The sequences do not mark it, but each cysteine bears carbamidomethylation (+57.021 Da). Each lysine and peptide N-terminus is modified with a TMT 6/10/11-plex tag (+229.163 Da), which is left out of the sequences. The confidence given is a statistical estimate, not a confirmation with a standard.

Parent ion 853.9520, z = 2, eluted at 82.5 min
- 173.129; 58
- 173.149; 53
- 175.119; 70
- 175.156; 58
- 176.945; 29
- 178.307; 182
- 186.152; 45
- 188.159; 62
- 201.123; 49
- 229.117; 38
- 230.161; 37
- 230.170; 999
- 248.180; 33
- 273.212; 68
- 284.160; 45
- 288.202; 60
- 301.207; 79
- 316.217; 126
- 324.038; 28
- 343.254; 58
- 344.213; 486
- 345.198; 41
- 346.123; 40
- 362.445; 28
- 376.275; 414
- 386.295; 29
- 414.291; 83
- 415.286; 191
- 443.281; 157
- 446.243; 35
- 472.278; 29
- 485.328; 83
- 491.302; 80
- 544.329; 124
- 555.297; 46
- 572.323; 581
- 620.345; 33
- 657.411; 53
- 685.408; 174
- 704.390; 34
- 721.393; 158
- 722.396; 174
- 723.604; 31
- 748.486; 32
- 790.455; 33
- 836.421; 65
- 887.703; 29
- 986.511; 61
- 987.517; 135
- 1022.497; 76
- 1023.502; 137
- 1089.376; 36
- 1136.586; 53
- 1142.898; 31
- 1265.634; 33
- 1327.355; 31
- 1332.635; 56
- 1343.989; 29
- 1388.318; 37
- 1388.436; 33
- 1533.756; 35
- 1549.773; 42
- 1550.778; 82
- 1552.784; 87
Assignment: NVEIWDTEDK
Certainty: very high, 99%
PTMs: only the fixed ones; Molecular formula: C70[13C]8H121N15[15N]2O25; Matched intensity: 61%; Source protein: Myosin light chain kinase, smooth muscle (Mylk, Q6PDN3); Organism: Mus musculus; Neutral mass: 1705.889 Da
Fragment ions: 376.275: y(1); 491.302: y(2); 620.345: y(3); 721.393: y(4); 836.421: y(5); 1022.497: y(6); 344.213: b(1); 443.281: b(2); 572.323: b(3); 685.408: b(4); 986.511: b(6); 555.297: b(3)-NH3; 316.217: a(1); 415.286: a(2); 544.329: a(3); 657.411: a(4); 201.123: internal-VE-CO; 229.117: internal-VE; 346.123: internal-DTE; 230.170: cleaved tag

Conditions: Species: Mus musculus. The digest was prepared with trypsin. Fragment spectra were generated by HCD and measured on Orbitrap Fusion Lumos.